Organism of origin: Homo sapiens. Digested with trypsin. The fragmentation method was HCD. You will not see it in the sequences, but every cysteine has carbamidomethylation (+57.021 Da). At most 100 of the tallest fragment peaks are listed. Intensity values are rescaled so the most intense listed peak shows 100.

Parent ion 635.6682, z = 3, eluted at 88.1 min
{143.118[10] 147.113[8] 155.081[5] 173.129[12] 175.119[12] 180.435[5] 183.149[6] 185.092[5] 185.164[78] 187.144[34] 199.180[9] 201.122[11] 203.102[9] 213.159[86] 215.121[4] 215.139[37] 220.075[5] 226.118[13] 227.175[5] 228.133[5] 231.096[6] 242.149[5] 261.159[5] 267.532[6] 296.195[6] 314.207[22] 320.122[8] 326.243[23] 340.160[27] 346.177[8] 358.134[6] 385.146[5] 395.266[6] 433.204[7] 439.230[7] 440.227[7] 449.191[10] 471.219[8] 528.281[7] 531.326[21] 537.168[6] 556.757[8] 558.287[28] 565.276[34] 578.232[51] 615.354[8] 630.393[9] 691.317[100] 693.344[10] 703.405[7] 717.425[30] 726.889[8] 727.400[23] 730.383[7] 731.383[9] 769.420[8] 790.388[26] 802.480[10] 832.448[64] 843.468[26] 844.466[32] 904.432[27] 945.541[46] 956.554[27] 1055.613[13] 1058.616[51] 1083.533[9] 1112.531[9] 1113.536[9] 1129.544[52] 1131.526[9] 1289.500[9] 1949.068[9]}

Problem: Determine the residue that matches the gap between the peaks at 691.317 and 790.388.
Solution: The spacing comes out at 99.071. That corresponds to valine (V), residue mass 99.068.

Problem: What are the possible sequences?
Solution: LVLSYSLPQNVLENCR
Confidence: 99%

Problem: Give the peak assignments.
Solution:
y1 175.119
a2 185.164
b2 213.159
b3 326.243
int. PQN 340.160
b4-H2O 395.266
int. PQNV 439.230
y3 449.191
y9-NH3++ 556.757
y9++ 565.276
y4 578.232
y5 691.317
y6 790.388
y7 904.432
y9 1129.544